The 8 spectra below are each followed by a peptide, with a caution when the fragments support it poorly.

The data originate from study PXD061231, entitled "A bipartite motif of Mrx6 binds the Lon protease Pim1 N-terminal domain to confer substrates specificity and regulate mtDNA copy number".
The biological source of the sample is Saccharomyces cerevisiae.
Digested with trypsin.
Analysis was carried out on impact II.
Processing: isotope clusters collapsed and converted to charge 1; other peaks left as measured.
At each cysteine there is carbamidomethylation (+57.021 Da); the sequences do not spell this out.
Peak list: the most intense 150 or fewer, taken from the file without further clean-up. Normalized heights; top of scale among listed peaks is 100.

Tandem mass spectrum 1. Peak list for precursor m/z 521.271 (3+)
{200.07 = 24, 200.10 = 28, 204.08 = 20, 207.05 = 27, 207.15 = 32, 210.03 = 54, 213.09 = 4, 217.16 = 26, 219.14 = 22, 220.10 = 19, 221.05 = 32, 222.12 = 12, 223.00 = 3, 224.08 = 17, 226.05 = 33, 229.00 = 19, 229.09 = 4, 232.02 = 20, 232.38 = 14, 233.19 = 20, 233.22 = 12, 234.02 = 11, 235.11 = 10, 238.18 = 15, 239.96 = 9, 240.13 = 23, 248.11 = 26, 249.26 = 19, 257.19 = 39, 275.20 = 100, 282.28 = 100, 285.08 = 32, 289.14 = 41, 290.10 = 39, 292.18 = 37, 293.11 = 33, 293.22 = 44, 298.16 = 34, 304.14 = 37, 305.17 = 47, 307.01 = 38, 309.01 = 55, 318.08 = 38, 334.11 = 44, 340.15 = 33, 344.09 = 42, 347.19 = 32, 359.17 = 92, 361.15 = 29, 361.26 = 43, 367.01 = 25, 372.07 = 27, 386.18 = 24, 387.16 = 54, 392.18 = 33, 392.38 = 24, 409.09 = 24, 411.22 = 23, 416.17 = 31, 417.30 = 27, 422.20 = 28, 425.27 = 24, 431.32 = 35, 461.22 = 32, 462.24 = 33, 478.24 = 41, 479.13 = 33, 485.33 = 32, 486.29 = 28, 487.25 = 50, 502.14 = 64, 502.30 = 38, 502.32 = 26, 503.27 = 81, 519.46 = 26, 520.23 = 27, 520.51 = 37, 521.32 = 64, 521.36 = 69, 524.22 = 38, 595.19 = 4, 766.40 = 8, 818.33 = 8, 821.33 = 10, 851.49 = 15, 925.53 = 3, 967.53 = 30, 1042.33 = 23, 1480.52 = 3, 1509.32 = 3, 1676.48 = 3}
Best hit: unidentified

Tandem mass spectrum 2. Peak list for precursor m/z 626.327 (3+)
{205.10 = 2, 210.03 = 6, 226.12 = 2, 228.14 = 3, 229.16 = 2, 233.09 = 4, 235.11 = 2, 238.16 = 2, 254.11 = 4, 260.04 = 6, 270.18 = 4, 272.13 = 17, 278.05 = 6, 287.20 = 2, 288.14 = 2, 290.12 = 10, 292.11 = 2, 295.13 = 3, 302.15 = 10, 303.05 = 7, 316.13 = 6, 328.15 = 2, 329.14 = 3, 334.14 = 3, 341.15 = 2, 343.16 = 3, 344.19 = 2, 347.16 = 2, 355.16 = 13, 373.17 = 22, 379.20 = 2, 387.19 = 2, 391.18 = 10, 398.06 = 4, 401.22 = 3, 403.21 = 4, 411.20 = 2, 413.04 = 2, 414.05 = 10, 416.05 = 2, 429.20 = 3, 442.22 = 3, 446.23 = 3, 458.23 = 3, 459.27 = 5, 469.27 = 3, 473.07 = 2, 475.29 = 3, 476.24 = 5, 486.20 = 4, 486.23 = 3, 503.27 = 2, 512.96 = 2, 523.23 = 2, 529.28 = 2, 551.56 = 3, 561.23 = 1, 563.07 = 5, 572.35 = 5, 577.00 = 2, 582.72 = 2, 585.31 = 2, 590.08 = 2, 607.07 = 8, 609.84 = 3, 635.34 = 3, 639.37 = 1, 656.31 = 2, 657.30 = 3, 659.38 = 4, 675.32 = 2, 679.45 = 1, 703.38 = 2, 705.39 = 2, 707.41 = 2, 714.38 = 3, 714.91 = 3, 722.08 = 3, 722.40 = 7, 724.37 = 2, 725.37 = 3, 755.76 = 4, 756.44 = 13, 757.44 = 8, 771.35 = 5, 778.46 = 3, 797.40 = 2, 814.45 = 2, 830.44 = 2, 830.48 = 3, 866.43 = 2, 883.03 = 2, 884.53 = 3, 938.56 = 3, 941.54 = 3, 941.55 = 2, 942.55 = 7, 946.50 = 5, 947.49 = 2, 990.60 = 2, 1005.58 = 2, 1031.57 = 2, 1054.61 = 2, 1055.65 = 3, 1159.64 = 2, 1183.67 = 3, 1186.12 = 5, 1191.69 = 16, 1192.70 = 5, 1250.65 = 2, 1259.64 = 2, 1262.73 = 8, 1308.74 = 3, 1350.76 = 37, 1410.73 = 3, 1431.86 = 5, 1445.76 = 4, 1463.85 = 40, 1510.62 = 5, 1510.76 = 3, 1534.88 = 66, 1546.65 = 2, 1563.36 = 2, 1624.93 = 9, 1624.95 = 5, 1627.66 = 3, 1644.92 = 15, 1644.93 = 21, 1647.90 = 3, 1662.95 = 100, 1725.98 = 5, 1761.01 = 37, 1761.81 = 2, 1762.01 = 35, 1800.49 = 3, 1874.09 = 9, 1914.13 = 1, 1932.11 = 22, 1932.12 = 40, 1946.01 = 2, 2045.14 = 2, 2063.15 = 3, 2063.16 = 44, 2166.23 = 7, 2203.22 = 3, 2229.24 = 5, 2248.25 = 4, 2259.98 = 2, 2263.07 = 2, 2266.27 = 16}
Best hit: FFNILRTNNPELAGDR (very weak) / FSVGGM[+15.9949]TDVAEIKGHRR at M+1 (very weak)
More than one peptide fits the precursor and some of the fragments.
Assigned peaks for the leading candidate: y3 347.16 | y7++ 379.20 | b5 635.34 | b3-H2O 391.18

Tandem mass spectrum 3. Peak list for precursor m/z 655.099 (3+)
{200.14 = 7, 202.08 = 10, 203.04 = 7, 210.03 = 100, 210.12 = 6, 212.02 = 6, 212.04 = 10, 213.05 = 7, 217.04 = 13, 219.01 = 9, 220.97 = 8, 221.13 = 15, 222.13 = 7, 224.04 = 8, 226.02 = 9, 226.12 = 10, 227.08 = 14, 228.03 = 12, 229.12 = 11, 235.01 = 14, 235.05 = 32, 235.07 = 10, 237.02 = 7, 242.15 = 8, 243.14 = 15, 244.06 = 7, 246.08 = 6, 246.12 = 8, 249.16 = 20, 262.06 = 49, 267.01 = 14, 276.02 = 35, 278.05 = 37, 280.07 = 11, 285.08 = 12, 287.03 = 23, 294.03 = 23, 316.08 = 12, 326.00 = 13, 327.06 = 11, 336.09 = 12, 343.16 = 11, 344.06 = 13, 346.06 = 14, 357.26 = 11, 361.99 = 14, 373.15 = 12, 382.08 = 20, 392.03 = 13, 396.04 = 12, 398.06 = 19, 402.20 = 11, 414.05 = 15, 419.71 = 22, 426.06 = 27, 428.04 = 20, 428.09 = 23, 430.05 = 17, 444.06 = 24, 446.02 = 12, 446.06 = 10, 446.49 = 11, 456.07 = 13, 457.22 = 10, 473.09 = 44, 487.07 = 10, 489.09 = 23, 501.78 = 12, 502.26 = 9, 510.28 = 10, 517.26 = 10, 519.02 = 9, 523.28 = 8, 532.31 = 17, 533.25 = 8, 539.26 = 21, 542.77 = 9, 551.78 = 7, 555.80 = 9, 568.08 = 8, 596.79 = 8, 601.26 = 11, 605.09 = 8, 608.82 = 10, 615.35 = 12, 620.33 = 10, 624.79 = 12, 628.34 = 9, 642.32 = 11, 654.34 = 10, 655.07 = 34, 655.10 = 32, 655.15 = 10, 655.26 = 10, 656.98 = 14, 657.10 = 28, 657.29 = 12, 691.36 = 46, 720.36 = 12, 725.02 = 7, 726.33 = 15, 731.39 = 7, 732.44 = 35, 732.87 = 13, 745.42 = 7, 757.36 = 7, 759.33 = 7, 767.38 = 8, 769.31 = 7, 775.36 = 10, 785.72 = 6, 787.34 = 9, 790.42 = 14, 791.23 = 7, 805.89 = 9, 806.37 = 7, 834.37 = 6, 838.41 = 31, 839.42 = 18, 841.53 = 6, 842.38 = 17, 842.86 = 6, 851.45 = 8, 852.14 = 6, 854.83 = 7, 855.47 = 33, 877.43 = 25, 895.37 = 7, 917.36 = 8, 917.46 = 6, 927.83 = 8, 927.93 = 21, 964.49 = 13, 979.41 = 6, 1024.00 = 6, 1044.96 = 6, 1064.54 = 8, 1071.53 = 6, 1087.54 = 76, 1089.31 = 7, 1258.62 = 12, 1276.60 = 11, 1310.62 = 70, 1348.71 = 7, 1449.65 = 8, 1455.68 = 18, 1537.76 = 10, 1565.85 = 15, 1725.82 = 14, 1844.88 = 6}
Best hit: none found

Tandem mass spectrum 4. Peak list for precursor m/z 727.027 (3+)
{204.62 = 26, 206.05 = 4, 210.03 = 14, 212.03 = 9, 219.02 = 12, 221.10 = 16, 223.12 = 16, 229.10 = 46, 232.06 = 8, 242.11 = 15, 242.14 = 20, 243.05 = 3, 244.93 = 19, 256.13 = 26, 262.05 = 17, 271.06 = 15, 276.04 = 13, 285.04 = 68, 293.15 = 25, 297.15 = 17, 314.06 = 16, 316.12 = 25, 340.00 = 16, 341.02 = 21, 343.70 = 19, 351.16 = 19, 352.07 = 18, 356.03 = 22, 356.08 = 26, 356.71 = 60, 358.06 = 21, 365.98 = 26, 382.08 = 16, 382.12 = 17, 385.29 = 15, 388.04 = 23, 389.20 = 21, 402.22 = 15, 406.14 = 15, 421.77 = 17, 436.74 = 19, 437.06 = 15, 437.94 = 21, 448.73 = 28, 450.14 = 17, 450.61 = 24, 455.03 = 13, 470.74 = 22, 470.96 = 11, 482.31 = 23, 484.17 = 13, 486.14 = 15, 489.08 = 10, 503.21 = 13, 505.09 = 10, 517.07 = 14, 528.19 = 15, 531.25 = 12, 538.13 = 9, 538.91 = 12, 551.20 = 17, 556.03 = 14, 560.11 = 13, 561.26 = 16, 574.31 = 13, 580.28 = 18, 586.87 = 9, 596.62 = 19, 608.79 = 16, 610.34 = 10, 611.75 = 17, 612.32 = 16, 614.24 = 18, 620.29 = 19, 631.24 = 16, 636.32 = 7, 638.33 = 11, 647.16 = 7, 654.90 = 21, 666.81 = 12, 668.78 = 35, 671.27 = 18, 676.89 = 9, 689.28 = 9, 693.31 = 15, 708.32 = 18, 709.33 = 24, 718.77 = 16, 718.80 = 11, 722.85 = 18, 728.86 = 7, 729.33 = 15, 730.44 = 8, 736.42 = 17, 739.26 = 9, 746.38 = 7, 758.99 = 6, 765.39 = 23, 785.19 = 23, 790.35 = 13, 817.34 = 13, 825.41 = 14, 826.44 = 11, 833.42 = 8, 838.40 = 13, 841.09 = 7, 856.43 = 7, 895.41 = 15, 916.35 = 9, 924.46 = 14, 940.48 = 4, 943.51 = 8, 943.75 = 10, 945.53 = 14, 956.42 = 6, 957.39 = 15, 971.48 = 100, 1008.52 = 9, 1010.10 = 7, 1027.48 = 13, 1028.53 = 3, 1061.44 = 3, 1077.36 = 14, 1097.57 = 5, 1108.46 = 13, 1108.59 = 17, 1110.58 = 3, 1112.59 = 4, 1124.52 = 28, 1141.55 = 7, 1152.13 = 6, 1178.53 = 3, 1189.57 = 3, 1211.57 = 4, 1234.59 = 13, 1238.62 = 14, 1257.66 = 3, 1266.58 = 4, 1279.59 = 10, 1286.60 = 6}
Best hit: not identified

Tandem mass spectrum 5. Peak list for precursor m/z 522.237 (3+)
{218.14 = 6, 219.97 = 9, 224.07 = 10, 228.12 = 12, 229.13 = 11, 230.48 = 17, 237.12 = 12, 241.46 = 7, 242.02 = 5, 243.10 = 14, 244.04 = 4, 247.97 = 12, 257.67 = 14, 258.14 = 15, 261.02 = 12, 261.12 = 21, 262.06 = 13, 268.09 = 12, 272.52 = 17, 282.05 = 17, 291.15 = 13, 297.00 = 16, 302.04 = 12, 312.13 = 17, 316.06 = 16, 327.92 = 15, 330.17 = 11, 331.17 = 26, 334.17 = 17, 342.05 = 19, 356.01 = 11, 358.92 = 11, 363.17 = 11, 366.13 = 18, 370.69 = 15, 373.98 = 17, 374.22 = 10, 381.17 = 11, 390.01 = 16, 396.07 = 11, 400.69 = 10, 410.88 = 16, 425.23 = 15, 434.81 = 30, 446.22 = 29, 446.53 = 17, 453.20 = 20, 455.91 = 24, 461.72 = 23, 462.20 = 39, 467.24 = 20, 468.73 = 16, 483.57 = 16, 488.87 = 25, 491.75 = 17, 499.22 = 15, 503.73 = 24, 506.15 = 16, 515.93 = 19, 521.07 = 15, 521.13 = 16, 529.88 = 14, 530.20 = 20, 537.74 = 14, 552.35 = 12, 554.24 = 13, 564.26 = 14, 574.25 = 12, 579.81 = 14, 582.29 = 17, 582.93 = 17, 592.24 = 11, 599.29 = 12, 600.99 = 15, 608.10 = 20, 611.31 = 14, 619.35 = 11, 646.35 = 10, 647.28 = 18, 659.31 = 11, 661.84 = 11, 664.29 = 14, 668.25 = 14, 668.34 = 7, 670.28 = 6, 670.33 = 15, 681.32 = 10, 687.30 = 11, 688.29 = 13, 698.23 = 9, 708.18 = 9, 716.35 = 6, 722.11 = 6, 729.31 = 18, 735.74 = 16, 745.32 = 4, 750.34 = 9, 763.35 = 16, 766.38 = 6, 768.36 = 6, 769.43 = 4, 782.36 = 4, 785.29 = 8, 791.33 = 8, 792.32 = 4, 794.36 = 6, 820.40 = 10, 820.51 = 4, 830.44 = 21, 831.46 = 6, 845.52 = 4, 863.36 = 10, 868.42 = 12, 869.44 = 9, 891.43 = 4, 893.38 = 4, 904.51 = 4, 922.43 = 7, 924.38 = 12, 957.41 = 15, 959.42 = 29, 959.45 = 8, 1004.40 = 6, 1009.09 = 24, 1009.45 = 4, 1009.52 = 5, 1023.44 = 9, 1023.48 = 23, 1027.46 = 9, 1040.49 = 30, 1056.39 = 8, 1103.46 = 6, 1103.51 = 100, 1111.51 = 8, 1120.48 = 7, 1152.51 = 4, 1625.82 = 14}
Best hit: EDLSNLTCSSEGPR (weak)
Assigned peaks: y7 792.32 | y8 893.38 | y9++ 503.73 | y10-NH3 1103.46 | a3 330.17

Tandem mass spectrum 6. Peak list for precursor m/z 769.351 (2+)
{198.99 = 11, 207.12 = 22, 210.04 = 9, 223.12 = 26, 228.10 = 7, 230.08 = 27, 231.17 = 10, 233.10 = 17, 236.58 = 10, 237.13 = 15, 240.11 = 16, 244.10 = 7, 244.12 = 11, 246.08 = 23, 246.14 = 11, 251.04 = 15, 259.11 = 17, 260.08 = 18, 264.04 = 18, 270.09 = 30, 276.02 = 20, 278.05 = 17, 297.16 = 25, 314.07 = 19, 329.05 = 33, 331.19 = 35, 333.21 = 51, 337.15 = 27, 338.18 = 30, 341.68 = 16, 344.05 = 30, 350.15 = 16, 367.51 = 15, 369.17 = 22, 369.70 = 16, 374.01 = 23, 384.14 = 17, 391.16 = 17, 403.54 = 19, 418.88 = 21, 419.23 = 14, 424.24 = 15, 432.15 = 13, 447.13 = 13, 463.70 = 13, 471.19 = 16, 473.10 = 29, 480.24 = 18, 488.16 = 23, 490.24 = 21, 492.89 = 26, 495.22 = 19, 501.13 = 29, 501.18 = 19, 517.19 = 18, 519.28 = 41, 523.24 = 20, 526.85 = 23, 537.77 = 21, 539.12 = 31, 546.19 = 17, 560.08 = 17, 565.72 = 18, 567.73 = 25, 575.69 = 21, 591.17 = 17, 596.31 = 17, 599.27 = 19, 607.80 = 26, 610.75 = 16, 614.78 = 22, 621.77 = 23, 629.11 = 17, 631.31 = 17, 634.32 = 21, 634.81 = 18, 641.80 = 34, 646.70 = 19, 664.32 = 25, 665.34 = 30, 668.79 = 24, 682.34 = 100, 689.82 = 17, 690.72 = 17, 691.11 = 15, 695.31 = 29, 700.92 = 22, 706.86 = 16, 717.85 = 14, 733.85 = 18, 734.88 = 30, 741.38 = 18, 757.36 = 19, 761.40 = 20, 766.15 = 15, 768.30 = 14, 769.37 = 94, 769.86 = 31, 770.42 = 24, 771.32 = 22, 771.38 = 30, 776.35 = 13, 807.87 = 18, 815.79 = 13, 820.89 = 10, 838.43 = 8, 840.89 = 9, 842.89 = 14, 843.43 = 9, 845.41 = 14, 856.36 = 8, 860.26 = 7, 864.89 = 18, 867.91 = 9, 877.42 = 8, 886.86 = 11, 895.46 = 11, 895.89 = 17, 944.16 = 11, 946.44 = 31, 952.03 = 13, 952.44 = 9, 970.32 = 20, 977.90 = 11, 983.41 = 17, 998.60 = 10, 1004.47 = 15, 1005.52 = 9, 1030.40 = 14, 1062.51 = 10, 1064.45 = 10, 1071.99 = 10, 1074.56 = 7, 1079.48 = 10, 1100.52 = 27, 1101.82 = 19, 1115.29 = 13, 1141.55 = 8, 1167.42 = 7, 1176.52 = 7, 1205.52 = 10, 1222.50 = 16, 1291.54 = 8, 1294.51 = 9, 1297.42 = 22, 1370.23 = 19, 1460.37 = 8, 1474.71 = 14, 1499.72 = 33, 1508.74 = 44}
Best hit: none found

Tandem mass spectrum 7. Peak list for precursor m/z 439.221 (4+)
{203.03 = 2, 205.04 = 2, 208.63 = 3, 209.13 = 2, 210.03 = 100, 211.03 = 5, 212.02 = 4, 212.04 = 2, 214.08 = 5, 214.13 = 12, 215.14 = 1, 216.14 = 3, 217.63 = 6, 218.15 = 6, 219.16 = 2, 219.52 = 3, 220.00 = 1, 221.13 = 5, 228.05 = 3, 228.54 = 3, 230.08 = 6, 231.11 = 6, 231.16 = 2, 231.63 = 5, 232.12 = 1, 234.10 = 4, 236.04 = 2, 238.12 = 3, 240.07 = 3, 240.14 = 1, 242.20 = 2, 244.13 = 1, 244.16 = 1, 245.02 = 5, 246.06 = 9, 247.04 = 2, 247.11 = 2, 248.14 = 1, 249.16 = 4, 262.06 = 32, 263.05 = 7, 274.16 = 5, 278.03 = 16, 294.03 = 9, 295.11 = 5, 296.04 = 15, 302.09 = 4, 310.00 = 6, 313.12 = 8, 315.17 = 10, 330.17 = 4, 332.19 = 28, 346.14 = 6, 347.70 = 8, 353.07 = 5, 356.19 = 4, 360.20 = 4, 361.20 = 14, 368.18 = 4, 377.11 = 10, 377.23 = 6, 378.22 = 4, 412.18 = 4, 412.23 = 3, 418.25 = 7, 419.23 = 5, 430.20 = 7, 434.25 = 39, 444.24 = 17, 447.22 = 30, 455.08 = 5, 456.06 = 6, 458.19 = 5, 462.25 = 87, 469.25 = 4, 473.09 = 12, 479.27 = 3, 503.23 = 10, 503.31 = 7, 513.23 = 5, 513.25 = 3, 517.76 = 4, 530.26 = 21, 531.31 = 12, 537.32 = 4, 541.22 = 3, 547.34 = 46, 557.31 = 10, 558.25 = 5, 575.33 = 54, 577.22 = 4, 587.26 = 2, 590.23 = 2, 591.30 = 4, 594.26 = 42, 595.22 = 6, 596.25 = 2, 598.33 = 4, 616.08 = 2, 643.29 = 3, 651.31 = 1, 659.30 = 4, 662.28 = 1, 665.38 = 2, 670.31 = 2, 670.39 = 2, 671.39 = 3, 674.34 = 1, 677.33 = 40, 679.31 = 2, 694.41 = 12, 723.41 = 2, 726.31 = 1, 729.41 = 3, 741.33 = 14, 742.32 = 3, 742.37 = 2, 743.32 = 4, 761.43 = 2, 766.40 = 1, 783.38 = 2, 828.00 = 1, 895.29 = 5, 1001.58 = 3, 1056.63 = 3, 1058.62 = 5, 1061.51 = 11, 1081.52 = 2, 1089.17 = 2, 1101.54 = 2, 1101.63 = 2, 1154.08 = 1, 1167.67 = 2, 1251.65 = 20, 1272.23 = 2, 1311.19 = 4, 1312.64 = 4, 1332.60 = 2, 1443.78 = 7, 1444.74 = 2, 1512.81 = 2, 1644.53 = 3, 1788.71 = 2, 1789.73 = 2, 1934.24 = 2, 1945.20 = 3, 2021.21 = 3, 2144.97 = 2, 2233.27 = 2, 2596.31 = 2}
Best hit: no peptide assigned

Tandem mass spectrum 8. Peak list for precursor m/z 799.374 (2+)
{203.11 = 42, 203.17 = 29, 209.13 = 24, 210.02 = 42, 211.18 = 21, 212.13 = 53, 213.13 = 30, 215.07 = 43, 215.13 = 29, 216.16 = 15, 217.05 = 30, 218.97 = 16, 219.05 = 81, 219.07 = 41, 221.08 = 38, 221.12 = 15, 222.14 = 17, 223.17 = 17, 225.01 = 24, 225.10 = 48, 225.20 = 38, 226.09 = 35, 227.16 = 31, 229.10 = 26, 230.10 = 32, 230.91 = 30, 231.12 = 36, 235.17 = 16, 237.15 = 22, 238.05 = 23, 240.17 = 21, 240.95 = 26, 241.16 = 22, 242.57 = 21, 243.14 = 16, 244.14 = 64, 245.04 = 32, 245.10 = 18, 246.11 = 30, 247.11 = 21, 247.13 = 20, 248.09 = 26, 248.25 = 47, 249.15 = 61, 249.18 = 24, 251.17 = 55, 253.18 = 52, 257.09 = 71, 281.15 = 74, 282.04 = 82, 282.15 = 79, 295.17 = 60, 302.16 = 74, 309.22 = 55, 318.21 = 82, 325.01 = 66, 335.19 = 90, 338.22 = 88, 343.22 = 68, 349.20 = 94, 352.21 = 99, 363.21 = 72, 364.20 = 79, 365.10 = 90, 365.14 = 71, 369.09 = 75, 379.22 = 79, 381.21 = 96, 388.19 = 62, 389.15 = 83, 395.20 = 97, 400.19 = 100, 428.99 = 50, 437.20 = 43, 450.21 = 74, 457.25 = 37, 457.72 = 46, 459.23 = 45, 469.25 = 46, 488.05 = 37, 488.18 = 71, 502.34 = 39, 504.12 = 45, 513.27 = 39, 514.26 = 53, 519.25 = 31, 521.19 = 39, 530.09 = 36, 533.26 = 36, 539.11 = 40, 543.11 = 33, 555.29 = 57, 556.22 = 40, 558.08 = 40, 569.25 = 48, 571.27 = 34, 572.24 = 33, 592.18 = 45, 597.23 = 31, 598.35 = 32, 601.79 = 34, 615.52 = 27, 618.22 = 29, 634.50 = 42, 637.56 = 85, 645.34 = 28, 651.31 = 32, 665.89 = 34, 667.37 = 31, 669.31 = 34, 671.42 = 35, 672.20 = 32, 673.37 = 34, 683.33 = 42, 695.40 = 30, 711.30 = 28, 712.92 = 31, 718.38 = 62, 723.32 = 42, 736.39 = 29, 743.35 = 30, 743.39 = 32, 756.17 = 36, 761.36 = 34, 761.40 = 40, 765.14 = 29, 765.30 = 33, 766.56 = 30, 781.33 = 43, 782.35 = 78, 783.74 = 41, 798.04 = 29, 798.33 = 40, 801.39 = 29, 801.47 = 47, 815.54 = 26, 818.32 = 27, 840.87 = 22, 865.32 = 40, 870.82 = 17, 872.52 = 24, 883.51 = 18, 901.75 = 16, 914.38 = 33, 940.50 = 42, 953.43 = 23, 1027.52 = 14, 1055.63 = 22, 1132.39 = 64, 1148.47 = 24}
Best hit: no peptide assigned